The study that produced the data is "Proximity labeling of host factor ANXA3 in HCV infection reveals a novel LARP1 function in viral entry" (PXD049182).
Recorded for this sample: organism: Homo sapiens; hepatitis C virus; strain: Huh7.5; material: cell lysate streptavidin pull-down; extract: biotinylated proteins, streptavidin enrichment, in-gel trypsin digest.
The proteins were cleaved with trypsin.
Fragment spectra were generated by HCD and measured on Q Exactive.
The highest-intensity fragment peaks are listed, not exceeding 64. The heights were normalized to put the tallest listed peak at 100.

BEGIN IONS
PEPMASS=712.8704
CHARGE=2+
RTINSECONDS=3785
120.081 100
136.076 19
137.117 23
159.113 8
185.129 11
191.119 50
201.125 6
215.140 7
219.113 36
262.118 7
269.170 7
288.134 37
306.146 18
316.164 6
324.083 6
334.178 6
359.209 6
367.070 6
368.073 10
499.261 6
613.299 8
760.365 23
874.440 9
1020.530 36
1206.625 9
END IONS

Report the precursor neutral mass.
1423.726 Da; that is (m/z − 1.00728) times 2.

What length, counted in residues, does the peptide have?
Number of residues: 12.

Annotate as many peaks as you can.
120.081 is F immonium, 137.117 is y1-H2O, 191.119 is a2, 219.113 is b2, 262.118 is internal-FN, 269.170 is y2, 288.134 is b3-H2O, 306.146 is b3, 316.164 is internal-FSV-H2O, 334.178 is internal-FSV, 499.261 is y4, 613.299 is y5, 760.365 is y6, 1020.530 is y8, 1206.625 is y10

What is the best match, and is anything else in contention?
AFSVFLFNTENK[Label:13C(6)15N(2)] (high)

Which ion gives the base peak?
Identity of m/z 120.081: F immonium - the immonium ion of phenylalanine.

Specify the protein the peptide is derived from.
Isopentenyl-diphosphate Delta-isomerase 1 (IDI1, Q13907, Homo sapiens), residues 53 to 64.

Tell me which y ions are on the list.
y2, y4, y5, y6, y8 and y10.

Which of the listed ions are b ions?
b2 and b3.